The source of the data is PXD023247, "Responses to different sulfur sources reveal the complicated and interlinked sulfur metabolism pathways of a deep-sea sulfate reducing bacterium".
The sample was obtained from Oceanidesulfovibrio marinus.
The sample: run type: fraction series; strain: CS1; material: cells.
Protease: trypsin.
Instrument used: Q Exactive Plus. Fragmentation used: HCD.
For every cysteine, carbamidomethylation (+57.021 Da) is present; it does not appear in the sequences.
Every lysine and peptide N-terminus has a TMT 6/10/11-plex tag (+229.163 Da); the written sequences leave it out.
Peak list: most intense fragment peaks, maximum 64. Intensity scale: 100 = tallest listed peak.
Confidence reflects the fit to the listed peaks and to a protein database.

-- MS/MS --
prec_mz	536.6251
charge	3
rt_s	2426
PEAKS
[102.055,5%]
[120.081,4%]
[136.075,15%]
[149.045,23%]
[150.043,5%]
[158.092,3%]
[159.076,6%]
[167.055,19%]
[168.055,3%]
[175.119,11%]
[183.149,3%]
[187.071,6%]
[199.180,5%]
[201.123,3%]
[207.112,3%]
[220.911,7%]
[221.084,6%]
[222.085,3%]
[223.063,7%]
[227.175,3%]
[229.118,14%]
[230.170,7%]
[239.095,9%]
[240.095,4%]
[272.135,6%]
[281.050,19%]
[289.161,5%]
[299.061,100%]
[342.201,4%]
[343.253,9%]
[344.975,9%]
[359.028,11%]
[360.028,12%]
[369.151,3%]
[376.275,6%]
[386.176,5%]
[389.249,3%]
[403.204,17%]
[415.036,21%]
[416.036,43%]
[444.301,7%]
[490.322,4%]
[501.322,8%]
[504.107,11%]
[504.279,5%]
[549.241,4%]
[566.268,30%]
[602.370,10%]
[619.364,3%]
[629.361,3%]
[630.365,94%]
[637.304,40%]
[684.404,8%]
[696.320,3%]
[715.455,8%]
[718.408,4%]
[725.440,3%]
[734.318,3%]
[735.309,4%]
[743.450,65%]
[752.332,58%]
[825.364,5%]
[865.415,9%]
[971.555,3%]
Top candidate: LTGELLDAYNNR
Match probability: 99%
Modifications: only the fixed ones | Molecular formula: C67[13C]4H115N18[15N]O23 | Monoisotopic mass: 1606.8518 Da | Bonds covered: 11 of 11 | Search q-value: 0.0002 | Taxon: Oceanidesulfovibrio marinus
What each peak is: 102.055 = imm E, 136.075 = imm Y, 158.092 = y(1)-NH3, 159.076 = internal TG, 175.119 = y(1), 187.071 = internal GE, 199.180 = internal LL-CO, 201.123 = internal LD-CO, 227.175 = internal LL, 229.118 = internal LD, 230.170 = intact tag, 272.135 = y(2)-NH3, 289.161 = y(2), 342.201 = internal LLD, 343.253 = b(1), 386.176 = y(3)-NH3, 403.204 = y(3), 444.301 = b(2), 501.322 = b(3), 549.241 = y(4)-NH3, 566.268 = y(4), 602.370 = a(4), 630.365 = b(4), 637.304 = y(5), 715.455 = a(5), 725.440 = b(5)-H2O, 734.318 = y(6)-H2O, 735.309 = y(6)-NH3, 743.450 = b(5), 752.332 = y(6), 865.415 = y(7), 971.555 = b(7)